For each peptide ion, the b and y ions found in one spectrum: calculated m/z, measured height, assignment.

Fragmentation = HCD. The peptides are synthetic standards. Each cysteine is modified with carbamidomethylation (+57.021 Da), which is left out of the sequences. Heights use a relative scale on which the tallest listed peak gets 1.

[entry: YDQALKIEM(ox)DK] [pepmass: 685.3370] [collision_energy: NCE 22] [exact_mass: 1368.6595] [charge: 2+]
#mass  height  label
147.11  0.110  y1
262.14  0.078  y2
279.10  0.068  b2
407.16  0.132  b3
409.18  0.121  y3
478.19  0.183  b4
538.22  0.123  y4
546.29  1.000  y9(2+)
591.28  0.177  b5
603.81  0.187  y10(2+)
651.30  0.287  y5
719.37  0.051  b6
779.40  0.287  y6
832.46  0.112  b7
892.48  0.162  y7
961.50  0.097  b8
963.52  0.150  y8
1091.58  0.022  y9
1108.53  0.023  b9
1223.56  0.119  b10

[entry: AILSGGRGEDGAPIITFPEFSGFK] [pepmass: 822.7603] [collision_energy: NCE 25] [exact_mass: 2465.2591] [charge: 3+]
#mass  height  label
147.11  0.026  y1
185.13  0.171  b2
294.18  0.014  y2
298.21  0.063  b3
351.20  0.031  y3
385.24  0.030  b4
406.20  0.125  y7(2+)
438.23  0.041  y4
442.27  0.005  b5
479.74  0.094  y8(2+)
507.25  0.057  b11(2+)
530.26  0.008  y9(2+)
542.77  0.195  b12(2+)
585.30  0.060  y5
586.80  0.038  y10(2+)
591.30  0.480  b13(2+)
647.84  0.298  b14(2+)
655.39  0.017  b7
691.87  0.497  y12(2+)
704.38  0.098  b15(2+)
714.35  0.033  y6
754.91  0.144  b16(2+)
755.90  0.037  y14(2+)
811.40  1.000  y7
813.41  0.077  y15(2+)
828.44  0.009  b17(2+)
841.45  0.019  b9
941.49  0.008  b19(2+)
956.48  0.055  b10
958.47  0.367  y8
1013.50  0.063  b11
1041.52  0.045  y20(2+)
1059.51  0.592  y9
1084.54  0.954  b12
1085.03  0.079  y21(2+)
1141.58  0.126  y22(2+)
1172.60  0.293  y10
1285.68  0.051  y11
1294.68  0.172  b14
1382.74  0.094  y12
1407.76  0.038  b15
1508.81  0.015  b16
1510.79  0.010  y14
1655.88  0.011  b17

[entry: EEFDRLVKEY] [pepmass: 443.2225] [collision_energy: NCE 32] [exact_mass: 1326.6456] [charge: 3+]
#mass  height  label
182.08  0.808  y1
259.09  0.029  b2
311.12  0.082  y2
404.24  0.406  y6(2+)
439.22  0.439  y3
461.75  1.000  y7(2+)
509.27  0.143  b8(2+)
535.29  0.896  y8(2+)
538.29  0.146  y4
599.81  0.068  y9(2+)
651.37  0.029  y5
807.47  0.026  y6
922.50  0.044  y7
1017.54  0.015  b8

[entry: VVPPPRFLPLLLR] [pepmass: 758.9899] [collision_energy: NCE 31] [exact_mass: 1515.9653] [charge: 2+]
#mass  height  label
175.12  0.472  y1
199.14  0.088  b2
288.20  0.020  y2
296.20  0.028  b3
562.87  0.030  y9(2+)
659.92  1.000  y11(2+)
709.46  0.033  y12(2+)
871.58  0.052  y7
1116.69  0.029  b10
1221.78  0.024  y10
1229.78  0.037  b11
1342.86  0.113  b12

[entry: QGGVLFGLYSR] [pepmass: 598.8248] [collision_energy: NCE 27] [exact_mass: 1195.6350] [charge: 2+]
#mass  height  label
175.12  0.031  y1
186.09  0.095  b2
243.11  0.127  b3
262.15  0.080  y2
298.16  0.035  y5(2+)
342.18  0.180  b4
371.70  0.023  y6(2+)
425.21  0.187  y3
428.24  0.034  y7(2+)
455.26  0.050  b5
538.30  0.075  y4
595.32  0.958  y5
602.33  0.019  b6
659.35  0.004  b7
742.39  1.000  y6
772.44  0.005  b8
855.47  0.719  y7
935.50  0.003  b9
954.54  0.067  y8
1011.56  0.143  y9
1068.58  0.105  y10

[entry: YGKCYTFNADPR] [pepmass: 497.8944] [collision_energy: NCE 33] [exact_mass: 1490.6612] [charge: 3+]
#mass  height  label
136.59  0.001  y2(2+)
175.12  0.072  y1
194.10  0.001  y3(2+)
221.09  0.012  b2
229.62  0.001  y4(2+)
272.17  1.000  y2
286.64  0.002  y5(2+)
349.19  0.010  b3
360.18  0.002  y6(2+)
387.17  0.005  b6(2+)
387.20  0.006  y3
458.24  0.025  y4
460.70  0.004  b7(2+)
509.22  0.031  b4
517.72  0.007  b8(2+)
553.24  0.007  b9(2+)
572.28  0.071  y5
610.76  0.002  b10(2+)
636.30  0.001  y10(2+)
664.81  0.002  y11(2+)
672.28  0.015  b5
719.35  0.030  y6
773.33  0.027  b6
820.39  0.006  y7
920.40  0.009  b7
983.46  0.003  y8
1034.44  0.001  b8
1143.49  0.003  y9

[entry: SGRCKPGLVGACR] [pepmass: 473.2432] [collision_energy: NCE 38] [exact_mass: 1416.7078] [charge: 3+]
#mass  height  label
145.06  0.028  b2
175.12  0.134  y1
203.60  0.003  y3(2+)
232.11  0.003  y4(2+)
281.64  0.013  y5(2+)
295.15  0.047  b5(2+)
301.16  0.123  b3
335.15  0.046  y2
343.67  0.044  b6(2+)
372.18  0.061  b7(2+)
406.19  0.059  y3
428.73  0.104  b8(2+)
461.19  0.089  b4
463.21  1.000  y4
506.77  0.006  b10(2+)
542.29  0.006  b11(2+)
559.28  0.011  y10(2+)
562.28  0.621  y5
589.29  0.321  b5
637.33  0.003  y11(2+)
665.85  0.008  y12(2+)
675.36  0.124  y6
686.34  0.005  b6
732.38  0.264  y7
743.36  0.069  b7
829.43  0.138  y8
856.45  0.030  b8
957.53  0.003  y9

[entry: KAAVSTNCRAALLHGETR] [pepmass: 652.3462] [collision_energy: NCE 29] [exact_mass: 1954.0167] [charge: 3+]
#mass  height  label
175.12  0.167  y1
200.14  0.084  b2
271.18  0.080  b3
276.17  0.184  y2
370.24  0.070  b4
462.23  0.042  y4
565.79  0.040  b11(2+)
599.29  0.098  y5
622.33  0.064  b12(2+)
642.34  0.048  y11(2+)
699.36  0.034  y12(2+)
712.37  0.040  y6
749.88  0.122  y13(2+)
793.40  0.708  y14(2+)
840.44  0.082  b16(2+)
842.93  0.329  y15(2+)
878.45  0.921  y16(2+)
890.96  0.041  b17(2+)
913.97  1.000  y17(2+)

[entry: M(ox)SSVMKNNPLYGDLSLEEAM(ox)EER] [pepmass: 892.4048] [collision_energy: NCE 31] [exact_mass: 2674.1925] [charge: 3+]
#mass  height  label
175.12  0.256  y1
454.70  0.229  b8(2+)
503.23  0.192  b9(2+)
559.77  0.193  b10(2+)
651.28  0.256  y5
780.32  0.457  y6
883.93  0.438  b16(2+)
908.40  0.447  b8
909.36  1.000  y7
1022.45  0.297  y8
1109.48  0.835  y9
1118.53  0.166  b10
1222.56  0.295  y10
1394.61  0.493  y12
1557.67  0.301  y13

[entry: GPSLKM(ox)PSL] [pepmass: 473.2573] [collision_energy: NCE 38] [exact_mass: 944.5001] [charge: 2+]
#mass  height  label
132.10  0.756  y1
155.08  1.000  b2
219.13  0.271  y2
242.11  0.457  b3
316.19  0.570  y3
355.20  0.132  b4
396.22  0.070  y7(2+)
463.22  0.291  y4
483.29  0.176  b5
591.32  0.191  y5
630.33  0.294  b6
704.40  0.064  y6
791.43  0.105  y7

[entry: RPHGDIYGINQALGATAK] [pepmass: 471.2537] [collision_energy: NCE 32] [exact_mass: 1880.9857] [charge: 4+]
#mass  height  label
147.11  0.143  y1
218.15  0.103  y2
254.16  0.191  b2
280.67  0.042  y6(2+)
282.14  0.188  b5(2+)
319.20  0.113  y3
338.68  0.101  b6(2+)
375.19  0.026  b10(3+)
390.23  0.072  y4
391.22  0.015  b3
417.88  0.030  b11(3+)
420.21  0.134  b7(2+)
441.56  0.020  b12(3+)
447.26  0.618  y5
448.72  1.000  b8(2+)
505.26  0.172  b9(2+)
560.34  0.603  y6
562.29  0.157  b10(2+)
563.27  0.188  b5
626.32  0.098  b11(2+)
631.38  0.294  y7
661.83  0.023  b12(2+)
676.35  0.225  b6
759.44  0.041  y8
839.42  0.101  b7
896.44  0.534  b8
1009.52  0.098  b9
1123.56  0.028  b10

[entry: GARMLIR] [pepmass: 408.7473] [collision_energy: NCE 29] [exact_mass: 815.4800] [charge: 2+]
#mass  height  label
129.07  0.288  b2
175.12  1.000  y1
265.15  0.022  b5(2+)
285.17  0.144  b3
288.20  0.137  y2
344.72  0.063  y5(2+)
380.24  0.022  y6(2+)
401.29  0.208  y3
416.21  0.089  b4
529.29  0.540  b5
532.33  0.504  y4
642.38  0.478  b6